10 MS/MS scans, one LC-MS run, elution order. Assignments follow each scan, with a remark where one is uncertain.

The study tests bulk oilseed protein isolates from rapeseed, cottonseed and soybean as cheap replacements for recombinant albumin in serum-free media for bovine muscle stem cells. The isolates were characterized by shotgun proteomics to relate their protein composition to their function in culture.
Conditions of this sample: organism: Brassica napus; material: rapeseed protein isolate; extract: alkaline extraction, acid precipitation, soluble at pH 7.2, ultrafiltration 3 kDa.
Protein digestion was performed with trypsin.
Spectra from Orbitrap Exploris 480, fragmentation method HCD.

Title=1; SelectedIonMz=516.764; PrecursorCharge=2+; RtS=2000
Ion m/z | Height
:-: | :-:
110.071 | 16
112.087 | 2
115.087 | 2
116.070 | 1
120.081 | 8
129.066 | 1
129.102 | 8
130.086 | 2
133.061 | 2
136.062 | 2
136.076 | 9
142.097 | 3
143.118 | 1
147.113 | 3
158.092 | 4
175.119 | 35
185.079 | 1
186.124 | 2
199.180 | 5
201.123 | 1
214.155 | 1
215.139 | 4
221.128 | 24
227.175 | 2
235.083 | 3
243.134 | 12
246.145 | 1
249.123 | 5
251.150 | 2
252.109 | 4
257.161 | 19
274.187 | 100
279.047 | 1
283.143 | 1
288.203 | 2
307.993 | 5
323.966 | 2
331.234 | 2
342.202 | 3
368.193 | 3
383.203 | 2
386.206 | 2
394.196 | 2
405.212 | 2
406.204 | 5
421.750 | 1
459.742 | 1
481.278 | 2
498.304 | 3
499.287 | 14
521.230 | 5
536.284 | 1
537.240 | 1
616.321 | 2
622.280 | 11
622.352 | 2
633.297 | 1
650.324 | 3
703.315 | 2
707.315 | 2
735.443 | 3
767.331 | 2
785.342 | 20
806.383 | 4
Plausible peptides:
  NHEGVLHLN (likely, 80%)
  something else (long shot, 20%)
Peak identities:
Imm-H	110.071
y1	133.061
b2-NH3	235.083
y2	246.145
b2	252.109
y3	383.203
b7(2+)	394.196
y8(2+)	459.742
b5	537.240
b6-NH3	633.297
b6	650.324

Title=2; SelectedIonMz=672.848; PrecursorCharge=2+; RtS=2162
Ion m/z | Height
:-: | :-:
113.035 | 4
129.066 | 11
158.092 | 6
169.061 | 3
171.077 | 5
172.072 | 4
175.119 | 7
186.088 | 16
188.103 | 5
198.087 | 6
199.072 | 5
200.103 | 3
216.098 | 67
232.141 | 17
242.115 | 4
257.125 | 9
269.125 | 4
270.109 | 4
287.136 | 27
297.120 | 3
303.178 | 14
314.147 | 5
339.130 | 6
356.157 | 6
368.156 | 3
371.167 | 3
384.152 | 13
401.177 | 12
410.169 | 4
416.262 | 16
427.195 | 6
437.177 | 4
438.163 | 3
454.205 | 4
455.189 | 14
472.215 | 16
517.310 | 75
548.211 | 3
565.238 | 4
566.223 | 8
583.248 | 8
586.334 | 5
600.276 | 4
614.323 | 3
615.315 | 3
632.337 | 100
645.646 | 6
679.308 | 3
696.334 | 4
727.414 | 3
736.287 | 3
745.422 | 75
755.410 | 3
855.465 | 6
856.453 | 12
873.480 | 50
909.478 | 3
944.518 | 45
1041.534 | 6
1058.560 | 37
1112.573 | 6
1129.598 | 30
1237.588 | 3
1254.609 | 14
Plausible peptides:
  TNANAQIN[+0.9840]TLAGR (near certain, 99%)
Intensity explained: 87%; Bond coverage: 11 of 12
Peak identities:
int AG	129.066
y1-NH3	158.092
y1	175.119
int NA	186.088
a2	188.103
b2-H2O	198.087
b2-NH3	199.072
int AQ	200.103
b2	216.098
y2	232.141
int ANA	257.125
b3-H2O	269.125
b3-NH3	270.109
b3	287.136
y3	303.178
int NAQ	314.147
int NANA	371.167
b4-NH3	384.152
b4	401.177
y4	416.262
b5-H2O	454.205
b5-NH3	455.189
b5	472.215
y5	517.310
b6-NH3	583.248
b6	600.276
y6-H2O	614.323
y6-NH3	615.315
y6	632.337
b7-NH3	696.334
y7-H2O	727.414
y7	745.422
y8-H2O	855.465
y8-NH3	856.453
y8	873.480
y9	944.518
y10-NH3	1041.534
y10	1058.560
y11-NH3	1112.573
y11	1129.598

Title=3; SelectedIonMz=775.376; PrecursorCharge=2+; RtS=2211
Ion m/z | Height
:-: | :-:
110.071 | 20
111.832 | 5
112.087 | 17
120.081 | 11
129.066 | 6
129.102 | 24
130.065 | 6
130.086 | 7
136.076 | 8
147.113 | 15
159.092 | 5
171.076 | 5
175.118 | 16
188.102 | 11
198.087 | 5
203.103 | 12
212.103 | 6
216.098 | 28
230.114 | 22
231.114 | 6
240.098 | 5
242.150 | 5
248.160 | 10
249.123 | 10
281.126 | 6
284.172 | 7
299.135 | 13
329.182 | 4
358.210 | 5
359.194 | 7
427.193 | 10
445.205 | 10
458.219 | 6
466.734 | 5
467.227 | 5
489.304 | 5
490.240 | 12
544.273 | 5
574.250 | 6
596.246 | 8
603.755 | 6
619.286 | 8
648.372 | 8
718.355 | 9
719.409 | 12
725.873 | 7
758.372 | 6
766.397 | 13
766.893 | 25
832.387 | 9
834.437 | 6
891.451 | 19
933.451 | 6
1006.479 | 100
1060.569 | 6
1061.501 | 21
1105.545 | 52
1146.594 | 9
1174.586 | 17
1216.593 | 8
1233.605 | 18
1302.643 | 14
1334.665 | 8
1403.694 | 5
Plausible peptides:
  NTTQVN[+0.9840]GDASSSIVR (near certain, 99%)
Intensity explained: 52%; Bond coverage: 10 of 14
Peak identities:
Imm-R-NH3	112.087
y1	175.118
a2	188.102
b2-H2O	198.087
int TT	203.103
int TQ-H2O	212.103
b2	216.098
int TQ	230.114
b3-H2O	299.135
int TQV	329.182
b4-H2O	427.193
b4	445.205
b5	544.273
y6	648.372
y14(2+)	718.355
y7	719.409
y8	834.437
y9	891.451
y10	1006.479
y11	1105.545
y12-NH3	1216.593
y12	1233.605
y13	1334.665

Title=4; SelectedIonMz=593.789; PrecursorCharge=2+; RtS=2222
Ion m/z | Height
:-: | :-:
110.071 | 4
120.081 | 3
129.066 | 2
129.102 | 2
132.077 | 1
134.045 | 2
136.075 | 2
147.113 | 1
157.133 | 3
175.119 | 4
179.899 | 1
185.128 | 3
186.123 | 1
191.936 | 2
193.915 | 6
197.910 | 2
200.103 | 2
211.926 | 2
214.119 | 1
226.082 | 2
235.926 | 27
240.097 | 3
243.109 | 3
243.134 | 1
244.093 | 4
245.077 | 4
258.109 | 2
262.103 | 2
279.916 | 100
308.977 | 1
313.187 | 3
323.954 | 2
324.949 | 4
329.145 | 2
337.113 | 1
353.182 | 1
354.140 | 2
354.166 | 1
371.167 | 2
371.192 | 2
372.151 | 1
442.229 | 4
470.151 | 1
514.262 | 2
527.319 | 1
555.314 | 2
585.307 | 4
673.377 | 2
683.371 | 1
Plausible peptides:
  LAQELQNQQD (very likely, 90%)
Intensity explained: 13%; Bond coverage: 7 of 9
Peak identities:
y1	134.045
a2	157.133
b2	185.128
y2-H2O	244.093
y2-NH3	245.077
y2	262.103
b3	313.187
y3-H2O	372.151
b4	442.229
a5	527.319
b5	555.314
b6	683.371

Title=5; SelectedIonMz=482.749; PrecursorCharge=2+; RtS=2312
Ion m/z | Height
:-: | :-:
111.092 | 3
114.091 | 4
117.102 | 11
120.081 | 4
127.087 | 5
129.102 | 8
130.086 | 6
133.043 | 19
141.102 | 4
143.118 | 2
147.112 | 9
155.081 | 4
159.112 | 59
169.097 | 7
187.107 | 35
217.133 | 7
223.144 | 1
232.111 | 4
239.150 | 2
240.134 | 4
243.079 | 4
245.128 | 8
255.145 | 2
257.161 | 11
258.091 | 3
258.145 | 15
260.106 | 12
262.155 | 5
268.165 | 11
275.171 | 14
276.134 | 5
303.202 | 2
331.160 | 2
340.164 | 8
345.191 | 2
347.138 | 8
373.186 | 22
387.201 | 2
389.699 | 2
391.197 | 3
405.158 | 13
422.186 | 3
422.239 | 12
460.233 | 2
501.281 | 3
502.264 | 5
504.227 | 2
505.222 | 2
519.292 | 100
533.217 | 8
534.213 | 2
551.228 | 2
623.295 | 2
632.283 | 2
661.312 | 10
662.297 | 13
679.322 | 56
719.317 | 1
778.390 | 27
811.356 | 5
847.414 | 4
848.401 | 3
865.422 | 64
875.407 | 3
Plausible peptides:
  VSVC[+57.0215]PFQK (near certain, 99%)
Intensity explained: 87%; Bond coverage: 7 of 7
Peak identities:
Imm-F	120.081
y1-H2O	129.102
y1-NH3	130.086
Imm-C(cam)	133.043
y1	147.112
a2	159.112
b2-H2O	169.097
b2	187.107
int PF-CO	217.133
int VC[+57.0215]-CO	232.111
int PF	245.128
y2-H2O	257.161
int C[+57.0215]P	258.091
y2-NH3	258.145
int VC[+57.0215]	260.106
b3-H2O	268.165
y2	275.171
int FQ	276.134
y5(2+)	340.164
int SVC[+57.0215]	347.138
int PFQ	373.186
y6(2+)	389.699
int C[+57.0215]PF	405.158
y3	422.239
y4-H2O	501.281
y4-NH3	502.264
int VC[+57.0215]PF	504.227
y4	519.292
int C[+57.0215]PFQ	533.217
y5-NH3	662.297
y5	679.322
y6	778.390
y7-H2O	847.414
y7-NH3	848.401
y7	865.422

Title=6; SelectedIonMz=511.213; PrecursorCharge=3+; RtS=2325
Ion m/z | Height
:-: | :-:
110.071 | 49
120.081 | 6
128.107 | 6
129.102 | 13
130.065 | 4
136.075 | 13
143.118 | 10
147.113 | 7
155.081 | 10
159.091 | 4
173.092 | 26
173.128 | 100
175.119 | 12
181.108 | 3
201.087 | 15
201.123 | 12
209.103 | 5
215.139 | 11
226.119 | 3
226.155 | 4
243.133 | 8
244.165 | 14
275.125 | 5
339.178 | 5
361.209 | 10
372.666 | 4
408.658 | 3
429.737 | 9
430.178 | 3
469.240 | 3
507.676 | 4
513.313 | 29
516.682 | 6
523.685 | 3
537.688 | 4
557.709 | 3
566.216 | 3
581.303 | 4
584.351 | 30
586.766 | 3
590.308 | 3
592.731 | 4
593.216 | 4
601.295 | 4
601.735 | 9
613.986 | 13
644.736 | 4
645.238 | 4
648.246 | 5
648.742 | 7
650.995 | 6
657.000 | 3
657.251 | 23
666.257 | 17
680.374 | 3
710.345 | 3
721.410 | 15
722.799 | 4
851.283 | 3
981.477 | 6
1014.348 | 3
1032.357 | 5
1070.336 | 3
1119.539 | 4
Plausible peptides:
  SIEAVYDDDQNPK, carrying a calcium ion in place of two protons (+37.947 Da) at an undetermined site (very likely, 90%)
Peak identities:
y1-H2O	129.102
Imm-Y	136.075
y1	147.113
a2	173.128
b2	201.123
y2-H2O	226.155
y2	244.165
y4-NH3	469.240
y8-H2O(2+)	507.676
y8(2+)	516.682
y9-NH3(2+)	557.709
y9(2+)	566.216
y10-H2O(2+)	592.731
y10-NH3(2+)	593.216
y5	601.295
y10(2+)	601.735
y11-H2O(2+)	657.251
y11(2+)	666.257
y12(2+)	722.799
y7-H2O	851.283
y8-H2O	1014.348
y8	1032.357

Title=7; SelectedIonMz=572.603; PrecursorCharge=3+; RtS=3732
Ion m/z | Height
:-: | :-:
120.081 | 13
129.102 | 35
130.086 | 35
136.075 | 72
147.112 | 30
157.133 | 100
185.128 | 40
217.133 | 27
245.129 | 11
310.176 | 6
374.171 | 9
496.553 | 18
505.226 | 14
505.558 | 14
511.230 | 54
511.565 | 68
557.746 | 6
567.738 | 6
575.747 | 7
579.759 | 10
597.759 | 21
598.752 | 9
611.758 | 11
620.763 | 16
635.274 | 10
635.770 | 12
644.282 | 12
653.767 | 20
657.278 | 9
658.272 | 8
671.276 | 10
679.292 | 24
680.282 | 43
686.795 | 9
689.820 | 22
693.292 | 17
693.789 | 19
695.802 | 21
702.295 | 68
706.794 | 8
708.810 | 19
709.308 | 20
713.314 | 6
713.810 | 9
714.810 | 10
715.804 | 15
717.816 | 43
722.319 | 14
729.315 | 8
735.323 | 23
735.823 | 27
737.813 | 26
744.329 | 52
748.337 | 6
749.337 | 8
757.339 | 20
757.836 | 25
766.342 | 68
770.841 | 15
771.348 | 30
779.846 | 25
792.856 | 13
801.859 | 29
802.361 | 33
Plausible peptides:
  IAPFEFVGFTTSAYK and a calcium ion in place of two protons (+37.947 Da), position not fixed by the fragments (toss-up, 40%)
  something else (toss-up, 60%)
Peak identities:
Imm-F	120.081
y1-H2O	129.102
y1-NH3	130.086
Imm-Y	136.075
y1	147.112
a2	157.133
b2	185.128
y2	310.176
y13(3+)	511.230
y13(3+) 13C	511.565
y11-H2O(2+)	635.274
y11-NH3(2+)	635.770
y11(2+)	644.282
y12-H2O(2+)	708.810
y12-NH3(2+)	709.308
y12(2+)	717.816
y13-H2O(2+)	757.339
y13-NH3(2+)	757.836
y13(2+)	766.342
y14-H2O(2+)	792.856
y14(2+)	801.859
y14(2+) 13C	802.361

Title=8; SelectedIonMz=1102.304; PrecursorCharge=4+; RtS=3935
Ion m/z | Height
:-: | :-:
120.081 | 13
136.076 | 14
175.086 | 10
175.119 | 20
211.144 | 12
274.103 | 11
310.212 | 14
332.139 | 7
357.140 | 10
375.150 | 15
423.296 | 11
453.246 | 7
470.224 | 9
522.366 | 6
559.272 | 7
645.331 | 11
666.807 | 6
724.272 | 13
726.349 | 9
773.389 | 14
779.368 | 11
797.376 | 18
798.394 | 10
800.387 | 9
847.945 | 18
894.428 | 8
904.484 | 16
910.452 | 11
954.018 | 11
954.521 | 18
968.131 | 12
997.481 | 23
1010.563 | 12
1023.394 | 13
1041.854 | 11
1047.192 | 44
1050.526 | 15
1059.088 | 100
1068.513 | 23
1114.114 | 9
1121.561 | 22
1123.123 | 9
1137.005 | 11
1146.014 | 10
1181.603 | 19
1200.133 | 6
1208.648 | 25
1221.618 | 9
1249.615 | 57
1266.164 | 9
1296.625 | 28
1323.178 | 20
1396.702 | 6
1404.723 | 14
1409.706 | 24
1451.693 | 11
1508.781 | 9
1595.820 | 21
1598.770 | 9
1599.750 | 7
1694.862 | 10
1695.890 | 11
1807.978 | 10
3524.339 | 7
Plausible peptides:
  TGDTIATHLGVAQWFYNDGNQPLVIVSVLDLASHQNQLDR (likely, 75%)
  something else (long shot, 25%)
Peak identities:
Imm-F	120.081
Imm-Y	136.076
y1	175.119
int PL	211.144
b3	274.103
int PLV	310.212
b4-H2O	357.140
b4	375.150
int PLVI	423.296
int NQPL	453.246
b5-H2O	470.224
int PLVIV	522.366
b6	559.272
y5	645.331
y6	773.389
b8-H2O	779.368
b8	797.376
y15(2+)	847.945
y16(2+)	904.484
b9	910.452
y17(2+)	954.018
y17(2+) 13C	954.521
y8	997.481
y18(2+)	1010.563
y19(2+)	1059.088
y9	1068.513
y20-H2O(2+)	1114.114
y20(2+)	1123.123
b21-NH3(2+)	1137.005
y10	1181.603
y22-NH3(2+)	1200.133
y22(2+)	1208.648
y23(2+)	1266.164
y11	1296.625
y24(2+)	1323.178
y25(2+)	1404.723
y12	1409.706
y13	1508.781
y14	1595.820
y15	1694.862
y16	1807.978

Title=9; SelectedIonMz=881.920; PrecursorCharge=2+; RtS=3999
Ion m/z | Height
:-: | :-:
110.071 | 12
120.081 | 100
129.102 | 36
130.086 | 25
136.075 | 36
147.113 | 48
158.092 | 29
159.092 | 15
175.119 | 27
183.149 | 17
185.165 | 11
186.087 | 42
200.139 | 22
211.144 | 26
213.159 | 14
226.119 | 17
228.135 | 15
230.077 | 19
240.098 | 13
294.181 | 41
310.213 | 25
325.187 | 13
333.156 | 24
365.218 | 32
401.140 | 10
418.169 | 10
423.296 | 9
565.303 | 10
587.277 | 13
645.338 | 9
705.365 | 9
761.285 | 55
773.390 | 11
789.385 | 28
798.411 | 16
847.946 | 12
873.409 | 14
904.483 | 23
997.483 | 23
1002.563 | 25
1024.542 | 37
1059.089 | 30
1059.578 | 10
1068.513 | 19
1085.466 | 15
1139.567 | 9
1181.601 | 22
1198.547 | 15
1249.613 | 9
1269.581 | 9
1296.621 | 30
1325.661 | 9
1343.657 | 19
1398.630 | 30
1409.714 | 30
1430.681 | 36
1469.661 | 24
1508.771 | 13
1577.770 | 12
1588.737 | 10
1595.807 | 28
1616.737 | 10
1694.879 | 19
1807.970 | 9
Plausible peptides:
  NAFSGFDPNIIAEAFK plus a sodium ion in place of a proton (+21.982 Da), site not determined (very likely, 90%)
Peak identities:
Imm-F	120.081
y1-H2O	129.102
y1-NH3	130.086
y1	147.113
a2	158.092
b2	186.087
int NI-CO	200.139
int NI	228.135
y2	294.181
int PNI	325.187
b3	333.156
y3	365.218
y5	565.303
b7	761.285
y14(2+)	789.385
parent-NH3(2+)	873.409
y9	1002.563
b10	1085.466
y10	1139.567
b11	1198.547
b12	1269.581
y12-H2O	1325.661
y12	1343.657
b13	1398.630
y13	1430.681
b14	1469.661
y14	1577.770
a15	1588.737
b15	1616.737

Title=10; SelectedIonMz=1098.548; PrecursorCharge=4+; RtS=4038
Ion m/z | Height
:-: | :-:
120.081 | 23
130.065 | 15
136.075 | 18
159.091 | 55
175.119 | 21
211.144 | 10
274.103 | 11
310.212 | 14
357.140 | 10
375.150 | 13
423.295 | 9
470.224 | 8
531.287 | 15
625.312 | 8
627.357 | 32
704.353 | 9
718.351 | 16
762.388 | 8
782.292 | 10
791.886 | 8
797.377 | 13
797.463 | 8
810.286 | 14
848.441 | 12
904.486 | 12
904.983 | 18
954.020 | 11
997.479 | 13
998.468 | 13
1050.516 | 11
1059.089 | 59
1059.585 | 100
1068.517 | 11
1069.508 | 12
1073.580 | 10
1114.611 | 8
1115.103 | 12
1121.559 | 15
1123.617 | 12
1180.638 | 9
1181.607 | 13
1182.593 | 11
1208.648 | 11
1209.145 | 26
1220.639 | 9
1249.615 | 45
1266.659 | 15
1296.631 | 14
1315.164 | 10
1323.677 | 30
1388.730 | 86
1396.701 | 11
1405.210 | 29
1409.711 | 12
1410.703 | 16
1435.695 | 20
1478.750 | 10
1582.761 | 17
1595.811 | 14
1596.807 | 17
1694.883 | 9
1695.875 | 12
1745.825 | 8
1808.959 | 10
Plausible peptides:
  TGDTIATHPGVAQWFYNDGNQ[+0.9840]PLVIVSVLDLASHQNQLDR (toss-up, 50%)
  TGDTIATHPGVAQWFYNDGN[+0.9840]QPLVIVSVLDLASHQNQLDR (long shot, 30%)
  something else (long shot, 20%)
Peak identities, assuming the first:
Imm-F	120.081
Imm-Y	136.075
Imm-W	159.091
y1	175.119
int PL	211.144
b3	274.103
int PLV	310.212
b4-H2O	357.140
b4	375.150
int PLVI	423.295
b5-H2O	470.224
y4	531.287
b13(2+)	625.312
b14(2+)	718.351
b15(2+)	791.886
b8	797.377
y16(2+)	904.486
y16(2+) 13C	904.983
y17(2+)	954.020
y8	997.479
b11	1050.516
y19(2+)	1059.089
y19(2+) 13C	1059.585
y9	1068.517
y20-H2O(2+)	1114.611
y20-NH3(2+)	1115.103
b12	1121.559
y20(2+)	1123.617
y21(2+)	1180.638
y10	1181.607
y22(2+)	1209.145
b13	1249.615
y23(2+)	1266.659
y11	1296.631
y24-NH3(2+)	1315.164
y24(2+)	1323.677
y25-NH3(2+)	1396.701
y25(2+)	1405.210
y12	1409.711
y12 13C	1410.703
b14	1435.695
y26(2+)	1478.750
b15	1582.761
y14	1595.811
y14 13C	1596.807
y15	1694.883
y15 13C	1695.875
b16	1745.825